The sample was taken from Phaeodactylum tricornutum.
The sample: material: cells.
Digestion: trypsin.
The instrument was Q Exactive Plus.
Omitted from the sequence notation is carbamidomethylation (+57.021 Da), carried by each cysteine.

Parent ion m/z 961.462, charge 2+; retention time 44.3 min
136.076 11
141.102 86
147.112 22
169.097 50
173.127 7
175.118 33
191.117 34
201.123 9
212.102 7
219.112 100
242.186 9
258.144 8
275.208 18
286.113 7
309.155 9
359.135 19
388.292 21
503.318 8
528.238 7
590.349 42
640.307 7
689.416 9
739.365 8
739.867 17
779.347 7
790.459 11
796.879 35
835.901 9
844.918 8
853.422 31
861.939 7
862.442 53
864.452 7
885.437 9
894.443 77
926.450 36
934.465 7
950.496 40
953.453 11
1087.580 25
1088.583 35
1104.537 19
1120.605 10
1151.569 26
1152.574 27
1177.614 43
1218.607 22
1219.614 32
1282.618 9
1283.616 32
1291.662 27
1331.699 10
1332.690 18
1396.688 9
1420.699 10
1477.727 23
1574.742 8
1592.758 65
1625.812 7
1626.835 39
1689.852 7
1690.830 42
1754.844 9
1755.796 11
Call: APPNM[Oxidation]IMGTEAGTM[Oxidation]LTVR
Confidence: more likely than not, 75%
Could also be: APPNMIM[Oxidation]GTEAGTM[Oxidation]LTVR (less likely, 10%)
Fragment matches, assuming the first: a2+ 141.10 | b2+ 169.10 | y1+ 175.12 | b6+ 640.31 | y8+ 864.45 | y11+ 1151.57 | y11+ iso1 1152.57 | y12-CH4SO+ 1218.61 | y12-CH4SO+ iso1 1219.61 | y12+ 1282.62 | y13-CH4SO+ 1331.70